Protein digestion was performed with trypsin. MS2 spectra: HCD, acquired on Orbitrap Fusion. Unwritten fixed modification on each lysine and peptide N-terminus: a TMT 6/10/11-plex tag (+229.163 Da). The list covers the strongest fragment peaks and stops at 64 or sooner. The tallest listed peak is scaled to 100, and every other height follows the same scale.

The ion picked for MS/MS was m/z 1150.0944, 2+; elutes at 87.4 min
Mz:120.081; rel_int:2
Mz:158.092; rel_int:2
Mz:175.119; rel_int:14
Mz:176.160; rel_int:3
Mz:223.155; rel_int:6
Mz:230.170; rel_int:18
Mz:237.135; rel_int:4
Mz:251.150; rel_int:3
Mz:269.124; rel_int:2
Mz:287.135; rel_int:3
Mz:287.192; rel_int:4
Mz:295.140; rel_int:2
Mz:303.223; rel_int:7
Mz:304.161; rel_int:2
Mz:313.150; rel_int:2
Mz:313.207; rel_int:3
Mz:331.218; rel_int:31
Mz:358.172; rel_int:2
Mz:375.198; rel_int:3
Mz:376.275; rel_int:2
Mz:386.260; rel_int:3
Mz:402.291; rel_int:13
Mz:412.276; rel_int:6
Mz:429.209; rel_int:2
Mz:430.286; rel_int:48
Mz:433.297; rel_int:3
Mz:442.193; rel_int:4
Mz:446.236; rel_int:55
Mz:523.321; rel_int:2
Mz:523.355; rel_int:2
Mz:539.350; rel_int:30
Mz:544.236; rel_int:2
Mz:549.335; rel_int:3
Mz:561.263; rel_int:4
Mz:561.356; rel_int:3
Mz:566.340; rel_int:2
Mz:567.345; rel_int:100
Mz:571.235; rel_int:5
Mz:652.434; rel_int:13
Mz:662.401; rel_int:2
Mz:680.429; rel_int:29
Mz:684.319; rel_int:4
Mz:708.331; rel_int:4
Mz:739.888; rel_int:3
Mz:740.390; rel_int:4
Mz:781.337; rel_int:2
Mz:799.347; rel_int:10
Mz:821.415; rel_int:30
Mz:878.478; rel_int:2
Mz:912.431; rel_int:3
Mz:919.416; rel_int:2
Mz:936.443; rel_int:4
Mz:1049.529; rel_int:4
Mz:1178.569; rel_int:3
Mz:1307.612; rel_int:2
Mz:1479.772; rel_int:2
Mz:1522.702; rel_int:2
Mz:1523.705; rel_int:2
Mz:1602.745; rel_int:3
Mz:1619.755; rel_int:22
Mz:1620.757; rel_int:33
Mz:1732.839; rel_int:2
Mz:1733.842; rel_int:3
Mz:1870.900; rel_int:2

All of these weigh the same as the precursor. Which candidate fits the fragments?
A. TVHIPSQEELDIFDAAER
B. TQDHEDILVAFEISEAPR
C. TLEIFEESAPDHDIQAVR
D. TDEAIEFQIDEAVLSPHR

Answer: A
How many b and y ions does each candidate match? 19 for A, 2 for B, 2 for C and 2 for D.

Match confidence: 99%
Annotated peaks: 120.081 imm F, 158.092 y1-NH3, 175.119 y1, 223.155 internal HI-CO, 230.170 intact tag, 237.135 internal VH, 251.150 internal HI, 287.135 y2-NH3, 295.140 internal PSQ-H2O, 303.223 a1, 304.161 y2, 313.150 internal PSQ, 331.218 b1, 358.172 y3-NH3, 375.198 y3, 402.291 a2, 412.276 b2-H2O, 429.209 y4-NH3, 430.286 b2, 442.193 internal PSQE, 446.236 y4, 539.350 a3, 544.236 y5-NH3, 549.335 b3-H2O, 561.263 y5, 567.345 b3, 571.235 internal PSQEE, 652.434 a4, 680.429 b4, 684.319 internal PSQEEL, 708.331 y6, 739.888 b11++, 740.390 b11++ iso1, 821.415 y7, 919.416 y8-NH3, 936.443 y8, 1049.529 y9, 1178.569 y10, 1307.612 y11, 1522.702 y13, 1523.705 y13 iso1, 1619.755 y14, 1620.757 y14 iso1, 1732.839 y15, 1733.842 y15 iso1